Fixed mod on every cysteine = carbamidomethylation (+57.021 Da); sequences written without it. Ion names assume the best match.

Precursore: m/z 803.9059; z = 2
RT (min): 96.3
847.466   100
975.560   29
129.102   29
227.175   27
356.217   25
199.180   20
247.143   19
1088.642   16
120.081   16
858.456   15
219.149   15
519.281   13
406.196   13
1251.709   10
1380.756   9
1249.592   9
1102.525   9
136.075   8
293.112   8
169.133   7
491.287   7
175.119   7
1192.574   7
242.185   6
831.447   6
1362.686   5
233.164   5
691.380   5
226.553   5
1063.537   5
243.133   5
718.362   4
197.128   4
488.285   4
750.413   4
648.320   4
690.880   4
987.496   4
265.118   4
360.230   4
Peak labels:
175.119: y1
718.362: y6
831.447: y7
1063.537: y9
1192.574: y10
120.081: imm(F)
Candidate: AFPVETMLAATWNR, strong
PTMs: none | Molecular formula: C73H111N19O20S | Bonds covered: 5 of 13 | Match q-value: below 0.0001 | Taxon: Fervidobacterium pennivorans | Measured neutral mass: 1605.797 Da | Specificity: one end was not made by the enzyme | Stretches of unproven order: A1-V4, T6-M7, A9-N13

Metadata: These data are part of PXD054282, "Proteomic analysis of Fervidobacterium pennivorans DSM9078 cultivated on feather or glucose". In terms of species, the sample is from Fervidobacterium pennivorans DSM 9078. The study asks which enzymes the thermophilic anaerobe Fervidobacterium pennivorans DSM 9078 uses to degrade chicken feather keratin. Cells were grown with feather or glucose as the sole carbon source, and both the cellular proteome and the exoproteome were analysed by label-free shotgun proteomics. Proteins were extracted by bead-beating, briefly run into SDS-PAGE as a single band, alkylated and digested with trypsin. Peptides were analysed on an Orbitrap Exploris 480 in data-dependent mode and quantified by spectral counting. Sample conditions: strain: DSM 9078; genome: CP003260. The proteins had been digested by trypsin. Which instrument? Orbitrap Exploris 480.